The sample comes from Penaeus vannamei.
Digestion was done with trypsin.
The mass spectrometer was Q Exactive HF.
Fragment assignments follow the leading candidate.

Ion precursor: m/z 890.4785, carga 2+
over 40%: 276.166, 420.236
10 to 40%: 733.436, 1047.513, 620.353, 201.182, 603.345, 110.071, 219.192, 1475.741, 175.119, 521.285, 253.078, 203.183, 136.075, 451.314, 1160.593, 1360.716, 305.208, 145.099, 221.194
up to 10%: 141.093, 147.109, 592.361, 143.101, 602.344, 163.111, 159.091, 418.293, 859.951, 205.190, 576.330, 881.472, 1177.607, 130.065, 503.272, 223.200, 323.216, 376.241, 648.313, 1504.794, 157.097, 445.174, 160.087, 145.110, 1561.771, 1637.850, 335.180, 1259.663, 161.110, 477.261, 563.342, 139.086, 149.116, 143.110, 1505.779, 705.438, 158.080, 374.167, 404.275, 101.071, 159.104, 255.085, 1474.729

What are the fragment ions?
175.119 [y1 +R] | 276.166 [y2 +T] | 603.345 [y5 +IVD] | 1047.513 [y9] | 1160.593 [y10 +L] | 1259.663 [y11 +V] | 1360.716 [y12 +T] | 420.236 [b1 +(+304.21)-D] | 521.285 [b2 +T] | 620.353 [b3 +V] | 733.436 [b4 +L] | 1177.607 [b8] | 1504.794 [b11 +IVD] | 374.167 [y3-17] | 503.272 [b2-18] | 602.344 [b3-18] | 592.361 [a3] | 705.438 [a4] | 881.472 [prec-18^2] | 445.174 [internal PMTD]

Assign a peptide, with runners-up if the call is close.
(+304.21)-DTVLPMTDIVDTR
Reliability: 99%
Not ruled out: nothing close

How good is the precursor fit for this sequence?
The theoretical value, m/z 890.4768, yields a relative error of +1.9 ppm.